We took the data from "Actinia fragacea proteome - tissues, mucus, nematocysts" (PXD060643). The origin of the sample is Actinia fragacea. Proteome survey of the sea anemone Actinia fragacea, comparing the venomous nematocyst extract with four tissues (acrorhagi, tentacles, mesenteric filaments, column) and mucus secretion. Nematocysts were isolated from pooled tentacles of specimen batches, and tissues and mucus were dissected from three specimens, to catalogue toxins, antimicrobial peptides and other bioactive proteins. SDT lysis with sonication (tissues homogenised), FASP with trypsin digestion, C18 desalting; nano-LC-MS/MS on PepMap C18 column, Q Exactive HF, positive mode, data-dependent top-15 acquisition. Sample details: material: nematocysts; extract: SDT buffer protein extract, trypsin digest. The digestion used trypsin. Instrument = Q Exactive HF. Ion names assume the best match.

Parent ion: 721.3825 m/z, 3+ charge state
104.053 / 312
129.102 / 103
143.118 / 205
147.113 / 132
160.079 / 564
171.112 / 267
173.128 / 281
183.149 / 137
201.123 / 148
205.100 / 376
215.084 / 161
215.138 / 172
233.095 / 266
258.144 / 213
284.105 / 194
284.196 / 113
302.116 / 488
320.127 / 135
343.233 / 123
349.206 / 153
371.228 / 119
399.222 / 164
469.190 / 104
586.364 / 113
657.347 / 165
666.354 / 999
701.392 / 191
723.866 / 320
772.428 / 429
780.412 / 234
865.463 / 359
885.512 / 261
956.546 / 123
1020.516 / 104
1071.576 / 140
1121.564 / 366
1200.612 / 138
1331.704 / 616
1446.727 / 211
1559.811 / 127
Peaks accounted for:
104.053 immonium M
129.102 y1-H2O+
147.113 y1+
205.100 a2+
215.084 b2-H2O+
233.095 b2+
258.144 internal SIG
284.196 internal IGI
302.116 b3-H2O+
320.127 b3+
349.206 y3+
371.228 internal SIGI
723.866 y13++
780.412 y14++
865.463 y16++
1446.727 y13+
1559.811 y14+
Candidate peptides:
  MTSIGILEPLTDEADKVTTK	probable, 90%
Formula: C93H160N22O34S | Share of listed intensity explained: 39% | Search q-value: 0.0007 | Measured neutral mass: 2161.126 Da | Stretches of unproven order: M1-T2, G5-I6, E8-V17
Further peaks fit a co-eluting peptide: ELEDALADLNIAR (2+), giving y5+ 586.364, y6+ 701.392, y7+ 772.428, y8+ 885.512, y9+ 956.546, y10+ 1071.576, y11+ 1200.612